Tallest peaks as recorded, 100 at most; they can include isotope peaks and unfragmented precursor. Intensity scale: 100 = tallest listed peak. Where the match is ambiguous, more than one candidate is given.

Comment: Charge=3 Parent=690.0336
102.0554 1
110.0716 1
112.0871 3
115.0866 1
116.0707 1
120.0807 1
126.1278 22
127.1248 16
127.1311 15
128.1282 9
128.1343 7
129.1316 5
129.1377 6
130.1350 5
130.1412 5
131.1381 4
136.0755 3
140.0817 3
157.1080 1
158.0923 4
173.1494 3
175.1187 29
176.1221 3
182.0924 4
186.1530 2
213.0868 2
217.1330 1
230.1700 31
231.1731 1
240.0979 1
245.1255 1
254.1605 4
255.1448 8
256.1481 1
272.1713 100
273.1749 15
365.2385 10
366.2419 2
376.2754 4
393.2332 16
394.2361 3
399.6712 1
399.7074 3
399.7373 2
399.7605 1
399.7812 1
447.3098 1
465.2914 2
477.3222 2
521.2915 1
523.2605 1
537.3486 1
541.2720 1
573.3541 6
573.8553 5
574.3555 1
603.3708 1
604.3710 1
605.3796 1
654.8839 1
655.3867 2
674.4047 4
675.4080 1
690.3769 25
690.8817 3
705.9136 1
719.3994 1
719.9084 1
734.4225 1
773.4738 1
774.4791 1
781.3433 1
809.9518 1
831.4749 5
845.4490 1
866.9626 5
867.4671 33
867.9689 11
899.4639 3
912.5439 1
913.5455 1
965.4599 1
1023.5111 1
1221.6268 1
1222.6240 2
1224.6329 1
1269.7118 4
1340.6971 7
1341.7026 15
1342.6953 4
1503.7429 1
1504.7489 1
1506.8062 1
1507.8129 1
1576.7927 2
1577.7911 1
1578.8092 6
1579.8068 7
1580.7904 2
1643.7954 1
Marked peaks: y1 = 175.1187, y2 = 272.1713, y13 = 1578.8092, b1 = 393.2332, b3 = 603.3708, b4 = 674.4047, b5 = 773.4738, b6++ = 465.2914, y1-H2O = 157.1080, y1-NH3 = 158.0923, y2-H2O = 254.1605, y2-NH3 = 255.1448, b6-NH3 = 912.5439, a1 = 365.2385, internal-PD = 213.0868, internal-PLAVR = 537.3486, imm. R-NH3 = 112.0871, imm. F = 120.0807, imm. Y = 136.0755, intact tag = 230.1700, tag reporter = 126.1278, tag reporter = 127.1248, tag reporter = 127.1311, tag reporter = 128.1282, tag reporter = 128.1343, tag reporter = 129.1316, tag reporter = 129.1377, tag reporter = 130.1350, tag reporter = 130.1412, tag reporter = 131.1381, y1 isotope = 176.1221, intact tag isotope = 231.1731, y2-NH3 isotope = 256.1481, y2 isotope = 273.1749, a1 isotope = 366.2419, b1 isotope = 394.2361, b4 isotope = 675.4080, b5 isotope = 774.4791, b6-NH3 isotope = 913.5455, y13 isotope = 1579.8068
Proposed peptide: [+229.1629]-YPLAVRPFYTM[+15.9949]PDPR, probability 99%
Modified residues: a TMT 6/10/11-plex tag on the N-terminus and oxidation on M11; Theoretical neutral mass: 2067.0815 Da; Precursor error: -1.2 ppm; Matched intensity: 65%; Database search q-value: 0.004; Taxon: Rattus norvegicus; Neutral mass: 2067.079 Da; Order not fixed by the main ion series: P7-D13

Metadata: The sample originates from Rattus norvegicus. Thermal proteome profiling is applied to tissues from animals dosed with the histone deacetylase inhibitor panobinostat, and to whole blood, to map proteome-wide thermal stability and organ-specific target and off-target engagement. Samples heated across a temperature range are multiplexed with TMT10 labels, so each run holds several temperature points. Digestion was done with trypsin. Mass spectrometer Q Exactive, fragmentation HCD.